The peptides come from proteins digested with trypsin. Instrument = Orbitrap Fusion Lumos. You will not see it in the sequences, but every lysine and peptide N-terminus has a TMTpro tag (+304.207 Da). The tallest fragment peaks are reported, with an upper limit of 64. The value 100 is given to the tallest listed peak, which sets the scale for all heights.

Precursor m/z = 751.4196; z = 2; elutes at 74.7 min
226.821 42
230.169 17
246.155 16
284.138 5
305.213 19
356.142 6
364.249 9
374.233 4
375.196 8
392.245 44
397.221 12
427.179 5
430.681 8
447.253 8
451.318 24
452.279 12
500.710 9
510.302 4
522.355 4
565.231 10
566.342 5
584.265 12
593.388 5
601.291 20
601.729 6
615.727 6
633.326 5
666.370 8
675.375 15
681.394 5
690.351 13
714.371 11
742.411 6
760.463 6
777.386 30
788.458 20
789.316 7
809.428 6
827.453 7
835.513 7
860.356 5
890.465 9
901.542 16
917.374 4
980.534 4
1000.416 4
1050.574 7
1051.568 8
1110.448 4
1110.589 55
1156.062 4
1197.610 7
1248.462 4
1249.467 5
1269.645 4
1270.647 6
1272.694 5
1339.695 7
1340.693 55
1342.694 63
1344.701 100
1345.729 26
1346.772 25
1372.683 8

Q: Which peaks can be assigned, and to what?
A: y2 +AR at 246.16, y3 +E at 375.20, y5 +PE at 601.29, y6 +L at 714.37, y7 +L at 827.45, y9 +PW at 1110.59, b1 +S at 392.25, b3 +PW at 675.38, b4 +L at 788.46, b5 +L at 901.54, y5-NH3 at 584.27, a1 at 364.25, a4 at 760.46, precursor-H2O++ at 742.41, internal PEE at 356.14, internal PWL at 397.22, internal PEEA at 427.18, internal PWLL at 510.30, tag ion at 305.21

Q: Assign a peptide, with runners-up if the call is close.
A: SPWLLPEEAR
Assignment confidence: very strong
Not ruled out: -

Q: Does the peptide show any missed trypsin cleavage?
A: None.

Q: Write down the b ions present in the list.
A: b1, b3, b4 and b5.